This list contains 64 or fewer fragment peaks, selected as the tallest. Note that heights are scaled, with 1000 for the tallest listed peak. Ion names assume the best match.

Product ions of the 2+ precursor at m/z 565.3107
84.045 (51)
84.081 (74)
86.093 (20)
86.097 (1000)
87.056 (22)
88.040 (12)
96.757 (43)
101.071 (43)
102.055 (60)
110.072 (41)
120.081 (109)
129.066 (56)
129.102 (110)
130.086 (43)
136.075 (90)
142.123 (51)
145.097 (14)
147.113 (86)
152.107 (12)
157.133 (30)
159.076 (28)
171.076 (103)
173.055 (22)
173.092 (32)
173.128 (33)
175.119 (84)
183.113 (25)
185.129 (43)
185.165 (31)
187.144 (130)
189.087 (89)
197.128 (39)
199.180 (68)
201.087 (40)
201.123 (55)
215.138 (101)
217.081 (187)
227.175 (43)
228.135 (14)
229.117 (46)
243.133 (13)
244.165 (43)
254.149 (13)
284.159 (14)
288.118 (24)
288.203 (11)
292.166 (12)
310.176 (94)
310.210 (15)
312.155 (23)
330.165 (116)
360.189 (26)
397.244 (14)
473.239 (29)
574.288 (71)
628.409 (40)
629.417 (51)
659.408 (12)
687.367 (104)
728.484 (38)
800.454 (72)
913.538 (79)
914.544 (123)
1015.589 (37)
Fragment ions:
147.11,y_1+
310.18,y_2+
473.24,y_3+
574.29,y_4+
687.37,y_5+
800.45,y_6+
913.54,y_7+
217.08,b_2+
330.17,b_3+
129.10,y_1-H2O+
130.09,y_1-NH3+
292.17,y_2-H2O+
312.16,b_3-H2O+
189.09,a_2+
187.14,int. LT-CO
197.13,int. LT-H2O
199.18,int. LL-CO
201.12,int. DL-CO
215.14,int. LT
227.18,int. LL
229.12,int. DL
84.08,imm K-NH3
86.10,imm L/I
88.04,imm D
136.08,imm Y
Suggested sequence: TDLLLTYYK (99%)
Modified residues: none | Elemental formula: C54H84N10O16 | Calculated monoisotopic mass: 1128.6067 Da | Error: +0.2 ppm | Share of listed intensity explained: 65% | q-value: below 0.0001 | Measured neutral mass: 1128.607 Da | Residues the ladder does not order: T1-D2

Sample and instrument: The biological source of the sample is Trichoplax sp. H2. The sample: material: whole animals. Protein cleavage by trypsin. The measurements used Q Exactive as the mass spectrometer and HCD for fragmentation.